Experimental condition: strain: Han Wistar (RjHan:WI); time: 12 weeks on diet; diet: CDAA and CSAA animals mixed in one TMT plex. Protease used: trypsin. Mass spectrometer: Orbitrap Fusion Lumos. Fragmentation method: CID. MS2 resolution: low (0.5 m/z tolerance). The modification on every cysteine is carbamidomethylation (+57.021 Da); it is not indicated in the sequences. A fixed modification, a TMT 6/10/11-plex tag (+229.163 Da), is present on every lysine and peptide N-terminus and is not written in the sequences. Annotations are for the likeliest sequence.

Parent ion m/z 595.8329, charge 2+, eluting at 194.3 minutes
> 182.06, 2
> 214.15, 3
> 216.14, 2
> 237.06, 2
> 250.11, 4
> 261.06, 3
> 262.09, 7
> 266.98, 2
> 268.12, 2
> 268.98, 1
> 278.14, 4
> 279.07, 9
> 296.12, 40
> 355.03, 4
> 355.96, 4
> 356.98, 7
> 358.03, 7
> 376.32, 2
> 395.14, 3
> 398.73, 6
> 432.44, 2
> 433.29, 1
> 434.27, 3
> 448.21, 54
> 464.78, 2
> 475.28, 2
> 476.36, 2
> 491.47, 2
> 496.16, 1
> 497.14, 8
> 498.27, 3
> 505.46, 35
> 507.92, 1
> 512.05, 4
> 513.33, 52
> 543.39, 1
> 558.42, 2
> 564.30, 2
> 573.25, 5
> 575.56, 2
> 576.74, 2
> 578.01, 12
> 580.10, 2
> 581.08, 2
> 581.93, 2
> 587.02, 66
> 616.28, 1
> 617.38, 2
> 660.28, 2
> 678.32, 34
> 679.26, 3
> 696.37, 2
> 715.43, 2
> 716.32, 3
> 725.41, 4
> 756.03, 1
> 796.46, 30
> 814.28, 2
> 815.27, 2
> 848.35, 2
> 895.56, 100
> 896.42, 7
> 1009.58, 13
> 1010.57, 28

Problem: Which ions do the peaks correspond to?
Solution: 182.06 y1, 278.14 y2-H2O, 279.07 y2-NH3, 296.12 y2, 395.14 y3, 513.33 b3, 564.30 y5-NH3, 587.02 parent-H2O²⁺, 678.32 y6, 679.26 y6 M+1, 725.41 b5, 796.46 b6, 895.56 b7, 896.42 b7 M+1, 1009.58 b8

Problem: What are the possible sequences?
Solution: LGIPDAVNY (prob. 0.99)

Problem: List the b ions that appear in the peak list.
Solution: b3, b5, b6, b7 and b8.